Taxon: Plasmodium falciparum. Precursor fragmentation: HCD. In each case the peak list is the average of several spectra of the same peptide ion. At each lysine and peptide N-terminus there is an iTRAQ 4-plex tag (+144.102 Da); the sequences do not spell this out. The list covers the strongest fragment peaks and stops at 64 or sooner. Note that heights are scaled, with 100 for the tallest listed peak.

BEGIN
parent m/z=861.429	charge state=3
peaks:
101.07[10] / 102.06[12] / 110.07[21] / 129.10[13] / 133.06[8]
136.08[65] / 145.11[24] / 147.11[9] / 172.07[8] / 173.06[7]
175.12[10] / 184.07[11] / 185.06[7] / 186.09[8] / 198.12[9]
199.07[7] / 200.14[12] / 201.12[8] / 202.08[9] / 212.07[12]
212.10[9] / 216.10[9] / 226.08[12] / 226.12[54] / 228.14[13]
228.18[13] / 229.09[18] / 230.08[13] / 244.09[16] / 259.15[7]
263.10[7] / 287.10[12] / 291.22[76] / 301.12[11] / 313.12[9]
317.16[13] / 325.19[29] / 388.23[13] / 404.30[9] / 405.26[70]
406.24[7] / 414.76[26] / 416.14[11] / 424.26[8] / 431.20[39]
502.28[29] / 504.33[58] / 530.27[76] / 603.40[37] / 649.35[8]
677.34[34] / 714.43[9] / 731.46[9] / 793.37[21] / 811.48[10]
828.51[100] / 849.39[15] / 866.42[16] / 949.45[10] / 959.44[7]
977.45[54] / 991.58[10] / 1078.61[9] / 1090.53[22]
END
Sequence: GDNVFDGQINGNESYPQVVNK, near certain, 99%
Modified residues: only the fixed ones
Elemental formula: C106[13C]6H172N30[15N]2O38
Monoisotopic mass: 2581.2652 Da
Order not fixed by the main ion series: G1-D2, D6-G7, N10-E13
Identified fragments: Q immonium at 101.07, E immonium at 102.06, Y immonium at 136.08, tag ion at 145.11, int NG at 172.07, int DG at 173.06, int GQ at 186.09, int PQ-CO at 198.12, int IN-CO at 200.14, int DN-CO at 202.08, int NE-CO at 216.10, int NE-H2O at 226.08, int PQ at 226.12, int IN at 228.14, int DN at 230.08, int NE at 244.09, int FD at 263.10, y1 at 291.22, int DGQ at 301.12, b2 at 317.16, int PQV at 325.19, y2-NH3 at 388.23, y2 at 405.26, y6-NH3++ at 406.24, y6++ at 414.76, int PQVV at 424.26, b3 at 431.20, a4 at 502.28, y3 at 504.33, b4 at 530.27, y4 at 603.40, a5 at 649.35, b5 at 677.34, y5-NH3 at 714.43, y5 at 731.46, y6-NH3 at 811.48, y6 at 828.51, b7 at 849.39, a8 at 949.45, b8-H2O at 959.44, b8 at 977.45, y7 at 991.58, y8 at 1078.61, b9 at 1090.53